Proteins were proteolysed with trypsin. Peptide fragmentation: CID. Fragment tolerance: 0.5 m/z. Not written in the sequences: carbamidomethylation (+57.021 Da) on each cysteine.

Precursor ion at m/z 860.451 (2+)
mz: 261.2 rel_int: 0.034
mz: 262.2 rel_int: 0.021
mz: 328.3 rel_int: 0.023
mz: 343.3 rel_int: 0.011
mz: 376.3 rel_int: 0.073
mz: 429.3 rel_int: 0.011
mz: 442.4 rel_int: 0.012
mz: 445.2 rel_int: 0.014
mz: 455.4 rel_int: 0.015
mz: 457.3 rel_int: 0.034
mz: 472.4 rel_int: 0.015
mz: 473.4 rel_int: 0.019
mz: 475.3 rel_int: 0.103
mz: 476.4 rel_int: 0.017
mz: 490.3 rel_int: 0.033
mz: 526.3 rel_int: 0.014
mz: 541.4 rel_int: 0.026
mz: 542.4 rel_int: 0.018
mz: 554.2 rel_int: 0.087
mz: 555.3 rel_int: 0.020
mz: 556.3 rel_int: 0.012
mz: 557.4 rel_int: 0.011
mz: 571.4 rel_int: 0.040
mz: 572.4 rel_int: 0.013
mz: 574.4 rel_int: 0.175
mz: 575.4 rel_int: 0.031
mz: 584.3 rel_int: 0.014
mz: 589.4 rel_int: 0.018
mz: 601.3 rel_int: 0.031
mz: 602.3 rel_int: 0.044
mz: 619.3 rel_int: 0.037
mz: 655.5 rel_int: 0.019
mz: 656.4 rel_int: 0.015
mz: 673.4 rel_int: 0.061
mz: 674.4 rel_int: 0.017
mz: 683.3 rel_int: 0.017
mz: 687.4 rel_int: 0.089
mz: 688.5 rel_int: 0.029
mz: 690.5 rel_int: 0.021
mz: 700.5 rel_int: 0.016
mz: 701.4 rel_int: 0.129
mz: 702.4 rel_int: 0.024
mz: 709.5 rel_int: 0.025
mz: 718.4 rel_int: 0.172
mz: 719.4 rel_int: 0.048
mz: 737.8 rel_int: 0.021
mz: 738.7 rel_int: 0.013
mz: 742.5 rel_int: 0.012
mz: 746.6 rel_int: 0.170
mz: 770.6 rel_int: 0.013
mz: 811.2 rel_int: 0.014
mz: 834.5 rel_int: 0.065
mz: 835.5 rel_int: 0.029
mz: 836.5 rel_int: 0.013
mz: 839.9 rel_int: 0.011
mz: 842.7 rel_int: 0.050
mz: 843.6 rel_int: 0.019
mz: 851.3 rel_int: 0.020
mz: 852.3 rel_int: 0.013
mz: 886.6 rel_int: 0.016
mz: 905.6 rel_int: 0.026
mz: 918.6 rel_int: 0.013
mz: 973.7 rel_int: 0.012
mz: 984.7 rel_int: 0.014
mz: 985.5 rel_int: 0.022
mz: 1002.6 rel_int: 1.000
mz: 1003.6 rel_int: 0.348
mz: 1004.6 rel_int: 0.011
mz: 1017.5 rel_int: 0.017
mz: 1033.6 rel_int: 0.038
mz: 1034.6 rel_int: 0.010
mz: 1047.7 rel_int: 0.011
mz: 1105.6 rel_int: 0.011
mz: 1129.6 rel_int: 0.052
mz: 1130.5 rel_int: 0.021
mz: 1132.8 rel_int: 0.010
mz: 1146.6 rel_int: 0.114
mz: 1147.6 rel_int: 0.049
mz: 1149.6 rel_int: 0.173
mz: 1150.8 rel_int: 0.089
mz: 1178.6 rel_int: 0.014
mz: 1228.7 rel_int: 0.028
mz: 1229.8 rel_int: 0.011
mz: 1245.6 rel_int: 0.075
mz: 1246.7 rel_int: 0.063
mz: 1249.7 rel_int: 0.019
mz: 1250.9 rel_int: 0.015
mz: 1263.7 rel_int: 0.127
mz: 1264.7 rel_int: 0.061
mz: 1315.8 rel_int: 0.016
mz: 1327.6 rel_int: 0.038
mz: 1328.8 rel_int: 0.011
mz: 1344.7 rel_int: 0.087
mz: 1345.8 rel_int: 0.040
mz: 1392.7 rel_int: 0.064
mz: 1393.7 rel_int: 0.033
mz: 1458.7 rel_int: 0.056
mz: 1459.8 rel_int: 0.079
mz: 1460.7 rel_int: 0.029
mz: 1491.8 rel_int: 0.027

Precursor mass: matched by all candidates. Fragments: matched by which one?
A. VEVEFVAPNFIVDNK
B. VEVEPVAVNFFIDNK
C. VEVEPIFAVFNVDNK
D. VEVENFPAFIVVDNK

Option D.

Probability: 0.99
Fragment assignments: 1002.6: y(9) | 1003.6: y(9) M+1 | 574.4: y(5) | 1149.6: y(10) | 718.4: b(6) | 746.6: y(13)^2 | 701.4: b(6)-NH3 | 1263.7: y(11) | 1146.6: b(10) | 475.3: y(4) | 687.4: y(6) | 1150.8: y(10) M+1 | 1344.7: b(12) | 554.2: b(5)-NH3 | 1459.8: b(13) | 376.3: y(3) | 834.5: y(7) | 1392.7: y(12) | 1264.7: y(11) M+1 | 1129.6: b(10)-NH3 | 1147.6: b(10) M+1 | 719.4: b(6) M+1 | 1345.8: b(12) M+1 | 571.4: b(5) | 1033.6: b(9) | 261.2: y(2) | 1393.7: y(12) M+1 | 835.5: y(7) M+1 | 688.5: y(6) M+1 | 1460.7: b(13) M+1 | 1228.7: b(11)-NH3 | 1491.8: y(13) | 905.6: y(8) | 702.4: b(6)-NH3 M+1 | 328.3: b(3) | 985.5: y(9)-NH3 | 1130.5: b(10)-NH3 M+1 | 690.5: a(6) | 555.3: b(5)-NH3 M+1 | 476.4: y(4) M+1 | 572.4: b(5) M+1 | 1229.8: b(11)-NH3 M+1 | 1034.6: b(9) M+1